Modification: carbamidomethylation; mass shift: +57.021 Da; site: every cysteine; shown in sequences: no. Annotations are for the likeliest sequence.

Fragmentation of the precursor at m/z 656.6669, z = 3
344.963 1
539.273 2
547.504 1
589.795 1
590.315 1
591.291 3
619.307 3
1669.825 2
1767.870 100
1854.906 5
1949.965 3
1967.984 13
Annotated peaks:
1767.87	y17
1854.91	y18
1967.98	prec
Best match: LSPGATNVETGHIVWSDGK (uncertain)
Observed mass: 1966.979 Da

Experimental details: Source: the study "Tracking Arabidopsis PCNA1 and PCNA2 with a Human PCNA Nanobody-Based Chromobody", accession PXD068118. The sample derives from Arabidopsis thaliana. Recorded for this sample: material: flower buds; genotype: pPCNA1-PCNA1-TagRFP expressing; treatment: pull-down with RFP-Trap; extract: formaldehyde cross-linked RFP-Trap immunoprecipitate. Digestion of the proteins employed trypsin. Acquisition instrument: timsTOF Pro 2.